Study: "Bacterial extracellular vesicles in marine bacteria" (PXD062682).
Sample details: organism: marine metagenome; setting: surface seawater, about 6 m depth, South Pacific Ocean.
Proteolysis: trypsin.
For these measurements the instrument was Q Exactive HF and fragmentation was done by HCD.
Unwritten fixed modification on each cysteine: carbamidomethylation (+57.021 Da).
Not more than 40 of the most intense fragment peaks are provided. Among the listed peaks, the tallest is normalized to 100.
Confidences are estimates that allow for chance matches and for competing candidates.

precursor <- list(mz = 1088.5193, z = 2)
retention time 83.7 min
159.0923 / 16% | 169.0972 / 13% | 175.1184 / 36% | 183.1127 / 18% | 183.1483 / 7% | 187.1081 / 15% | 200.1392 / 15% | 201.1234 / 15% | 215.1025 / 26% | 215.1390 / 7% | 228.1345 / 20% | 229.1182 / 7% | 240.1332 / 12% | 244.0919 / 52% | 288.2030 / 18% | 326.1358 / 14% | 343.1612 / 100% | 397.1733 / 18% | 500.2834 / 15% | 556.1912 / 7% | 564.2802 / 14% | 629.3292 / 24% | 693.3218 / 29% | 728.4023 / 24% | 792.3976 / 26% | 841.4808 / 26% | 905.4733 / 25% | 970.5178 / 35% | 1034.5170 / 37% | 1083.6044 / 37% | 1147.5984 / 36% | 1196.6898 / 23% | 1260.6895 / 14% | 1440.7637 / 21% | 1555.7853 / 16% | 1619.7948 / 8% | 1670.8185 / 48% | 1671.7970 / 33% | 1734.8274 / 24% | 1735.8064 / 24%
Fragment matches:
343.1612,b3
244.0919,int. DQ
1670.8185,y14-CH4SO
1034.5170,y8
1083.6044,y9-CH4SO
175.1184,y1
1147.5984,y9
970.5178,y8-CH4SO
693.3218,y5
215.1025,b2
792.3976,y6
841.4808,y7-CH4SO
905.4733,y7
629.3292,y5-CH4SO
1734.8274,y14
1196.6898,y10-CH4SO
1440.7637,y12-CH4SO
228.1345,int. QV
288.2030,y2
1555.7853,y13-CH4SO
500.2834,y4-CH4SO
200.1392,int. QV-CO
201.1234,int. VE-CO
187.1081,a2
326.1358,b3-NH3
564.2802,y4
1260.6895,y10
1619.7948,y13
229.1182,int. VE
Proposed peptides:
  VDQVDDDELLELVEM(ox)EIR	0.99
PTMs: oxidation on M15; Elemental formula: C91H150N22O37S; Calculated mass: 2175.0253 Da; Error: -0.6 ppm; Matched intensity: 81%; Bond coverage: 13 of 17; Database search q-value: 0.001; Measured neutral mass: 2175.024 Da